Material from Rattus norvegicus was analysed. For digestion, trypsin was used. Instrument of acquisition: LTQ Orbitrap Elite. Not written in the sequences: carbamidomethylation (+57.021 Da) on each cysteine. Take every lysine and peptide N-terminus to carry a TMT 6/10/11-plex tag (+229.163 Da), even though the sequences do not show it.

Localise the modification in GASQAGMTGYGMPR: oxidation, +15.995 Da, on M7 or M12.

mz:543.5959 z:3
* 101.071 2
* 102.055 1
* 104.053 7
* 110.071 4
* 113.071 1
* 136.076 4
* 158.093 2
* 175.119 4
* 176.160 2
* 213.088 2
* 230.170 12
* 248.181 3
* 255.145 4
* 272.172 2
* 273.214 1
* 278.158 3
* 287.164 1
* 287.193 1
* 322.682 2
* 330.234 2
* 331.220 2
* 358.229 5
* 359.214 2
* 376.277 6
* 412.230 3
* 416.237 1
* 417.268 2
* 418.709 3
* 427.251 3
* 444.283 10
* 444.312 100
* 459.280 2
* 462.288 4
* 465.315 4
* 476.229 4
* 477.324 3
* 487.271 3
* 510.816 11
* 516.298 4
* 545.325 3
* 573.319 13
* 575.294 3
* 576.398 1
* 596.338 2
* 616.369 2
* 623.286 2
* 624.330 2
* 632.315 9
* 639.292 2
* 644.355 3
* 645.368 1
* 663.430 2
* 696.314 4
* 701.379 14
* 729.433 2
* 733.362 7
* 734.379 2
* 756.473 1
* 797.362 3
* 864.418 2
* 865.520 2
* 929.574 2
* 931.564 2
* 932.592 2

Looking at y4 at 476.229, y6 at 696.314 and y7 at 797.362, the match is with M12, not with M7. The modification is located at M12, i.e. GASQAGMTGYGM(+15.99)PR.

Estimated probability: 99%
Ion assignments: 101.071: imm. Q; 104.053: imm. M; 136.076: imm. Y; 158.093: y1-NH3; 175.119: y1; 230.170: cleaved tag; 255.145: y2-NH3; 272.172: y2; 287.193: b1; 330.234: a2; 358.229: b2; 412.230: y4-CH4SO; 417.268: a3; 427.251: b3-H2O; 476.229: y4; 545.325: a4; 573.319: b4; 575.294: y5-CH4SO; 632.315: y6-CH4SO; 639.292: y5; 644.355: b5; 696.314: y6; 701.379: b6; 733.362: y7-CH4SO; 797.362: y7